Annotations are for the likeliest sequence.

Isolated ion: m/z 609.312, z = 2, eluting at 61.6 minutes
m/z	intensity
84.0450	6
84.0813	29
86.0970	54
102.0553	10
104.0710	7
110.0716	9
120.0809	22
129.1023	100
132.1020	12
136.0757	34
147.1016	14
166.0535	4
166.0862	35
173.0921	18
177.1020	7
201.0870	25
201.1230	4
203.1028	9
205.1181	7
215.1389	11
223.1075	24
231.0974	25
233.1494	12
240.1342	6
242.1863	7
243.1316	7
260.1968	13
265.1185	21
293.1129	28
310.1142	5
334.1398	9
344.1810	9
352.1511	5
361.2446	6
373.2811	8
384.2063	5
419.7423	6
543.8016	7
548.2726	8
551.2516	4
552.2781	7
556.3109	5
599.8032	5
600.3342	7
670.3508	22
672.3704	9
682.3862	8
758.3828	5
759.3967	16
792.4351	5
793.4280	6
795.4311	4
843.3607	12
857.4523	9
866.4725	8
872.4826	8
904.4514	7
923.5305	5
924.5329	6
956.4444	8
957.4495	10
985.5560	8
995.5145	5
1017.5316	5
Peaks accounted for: 166.0862 [y1 +F]; 223.1075 [y2 +G]; 352.1511 [y3 +E]; 548.2726 [y5 +PV]; 904.4514 [y8 +NKN]; 1017.5316 [y9 +L]; 201.0870 [b2 +AE]; 556.3109 [b5 +LNK]; 670.3508 [b6 +N]; 384.2063 [b7²⁺ +P]; 866.4725 [b8 +V]; 995.5145 [b9 +E]; 334.1398 [y3-H2O]; 173.0921 [a2]; 84.0450 [E-H2O immonium]; 84.0813 [K-NH3 immonium]; 86.0970 [L/I immonium]; 102.0553 [E immonium]; 120.0809 [F immonium]
Interpretation: AELNKNPVEGF
ID confidence: very strong
Runners-up: none
Chemical formula: C54H84N14O18
Calculated mass: 1216.6088 Da
Protein match: Ubiquitin-conjugating enzyme E2 G1 (UBE2G1, P62253)
Protein's organism: Homo sapiens
Order not shown by the fragments: A1-E2, N4-K5

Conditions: This sample is of Homo sapiens origin. The study asks how the aminopeptidase ERAP2 shapes the peptide repertoire presented by HLA-B*40:02, an MHC class I allele linked to ankylosing spondylitis. HLA-B*40:02-bound peptides from wild-type and CRISPR ERAP2-knockout C1R-B*40:02 transfectant cells were compared by label-free quantitative LC-MS/MS, with three independent preparations per cell line. The sample: strain: HMy2.C1R transfected with HLA-B*40:02; material: B lymphoblastoid cells; extract: HLA class I-bound peptides (W6/32 immunoaffinity, acid elution). Sample preparation did not include digestion with a protease. Instrument used: Q Exactive. Fragmentation used: HCD.